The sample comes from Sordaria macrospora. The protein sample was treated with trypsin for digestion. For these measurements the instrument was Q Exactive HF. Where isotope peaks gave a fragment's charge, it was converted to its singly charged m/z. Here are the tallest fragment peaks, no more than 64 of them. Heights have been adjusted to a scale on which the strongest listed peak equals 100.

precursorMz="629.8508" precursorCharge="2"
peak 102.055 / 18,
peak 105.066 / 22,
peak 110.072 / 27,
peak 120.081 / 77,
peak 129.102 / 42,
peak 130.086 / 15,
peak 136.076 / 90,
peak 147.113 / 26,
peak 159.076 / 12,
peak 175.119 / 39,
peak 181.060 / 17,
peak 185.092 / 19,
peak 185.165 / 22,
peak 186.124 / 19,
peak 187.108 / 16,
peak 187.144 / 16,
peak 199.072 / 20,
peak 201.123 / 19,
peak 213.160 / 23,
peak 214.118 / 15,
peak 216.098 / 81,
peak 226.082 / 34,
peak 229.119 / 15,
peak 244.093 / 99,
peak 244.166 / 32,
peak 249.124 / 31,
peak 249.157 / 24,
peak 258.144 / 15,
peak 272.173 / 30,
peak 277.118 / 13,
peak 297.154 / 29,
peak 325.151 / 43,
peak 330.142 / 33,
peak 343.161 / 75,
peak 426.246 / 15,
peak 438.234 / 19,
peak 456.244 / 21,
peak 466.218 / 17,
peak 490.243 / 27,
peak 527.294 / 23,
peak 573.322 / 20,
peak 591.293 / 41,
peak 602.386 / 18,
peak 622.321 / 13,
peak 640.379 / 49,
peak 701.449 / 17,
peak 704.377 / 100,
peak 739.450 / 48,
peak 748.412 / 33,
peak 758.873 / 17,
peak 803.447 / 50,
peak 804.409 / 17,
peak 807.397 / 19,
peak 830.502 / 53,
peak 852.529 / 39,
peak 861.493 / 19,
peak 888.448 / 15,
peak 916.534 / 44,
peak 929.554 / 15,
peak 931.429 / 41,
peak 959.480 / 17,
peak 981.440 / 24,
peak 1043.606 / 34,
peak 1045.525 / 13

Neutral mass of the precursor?
First m/z − 1.00728, then × 2: 1257.687 Da.

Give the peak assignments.
147.113,y1 +K
602.386,y6
701.449,y7 +V
830.502,y8 +E
929.554,y9 +V
1043.606,y10 +N
216.098,b2 +SQ
330.142,b3 +N
129.102,y1-H2O
130.086,y1-NH3
201.123,y2-NH3
199.072,b2-NH3
102.055,immonium E

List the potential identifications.
SQNVEVASLLAK (confidence 0.95)
Probable co-eluting peptide: ENVLVLTPM[Oxidation]AR, charge 2, m/z 629.84; its peaks: y1 175.119, b2 244.093, b3 343.161, b4 456.244, y4 490.243, y5 591.293, y6 704.377, y7 803.447